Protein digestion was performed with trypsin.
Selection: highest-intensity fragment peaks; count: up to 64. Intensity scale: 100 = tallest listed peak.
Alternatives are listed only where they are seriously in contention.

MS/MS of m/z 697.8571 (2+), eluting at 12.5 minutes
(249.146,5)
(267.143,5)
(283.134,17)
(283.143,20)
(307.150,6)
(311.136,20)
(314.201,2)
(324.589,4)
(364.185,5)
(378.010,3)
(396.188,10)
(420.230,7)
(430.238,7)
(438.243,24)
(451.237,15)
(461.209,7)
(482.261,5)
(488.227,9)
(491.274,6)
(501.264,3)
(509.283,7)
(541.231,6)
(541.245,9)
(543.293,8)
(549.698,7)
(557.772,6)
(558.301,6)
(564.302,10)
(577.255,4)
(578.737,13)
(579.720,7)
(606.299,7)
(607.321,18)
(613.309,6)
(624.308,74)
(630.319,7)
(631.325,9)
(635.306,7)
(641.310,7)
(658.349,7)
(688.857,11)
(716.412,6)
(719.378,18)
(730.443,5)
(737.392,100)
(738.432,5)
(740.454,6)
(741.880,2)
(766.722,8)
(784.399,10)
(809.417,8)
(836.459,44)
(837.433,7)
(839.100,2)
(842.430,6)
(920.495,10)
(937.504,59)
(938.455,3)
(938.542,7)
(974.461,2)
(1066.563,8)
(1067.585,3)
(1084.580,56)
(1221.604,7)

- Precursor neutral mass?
  Neutral mass = 2 × (m/z − 1.00728) = 1393.700 Da.

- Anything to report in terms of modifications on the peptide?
  No modification to report.

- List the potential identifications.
  1) YFFTVIDAPGHK, secure, 99%

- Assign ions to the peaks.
  - y7, 737.392
- y6, 624.308
- y9, 937.504
- y10, 1084.580
- y8, 836.459
- y4, 438.243
- a2, 283.143
- b2, 311.136
- y7-18, 719.378
- y11-18(2+), 607.321
- p-18(2+), 688.857
- y9-17, 920.495
- FFT internal, 396.188
- b4-18, 541.245
- y10-18, 1066.563
- y6-18, 606.299
- y5, 509.283
- y2-17, 267.143

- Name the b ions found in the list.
  b2.

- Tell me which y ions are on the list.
  y4, y5, y6, y7, y8, y9 and y10.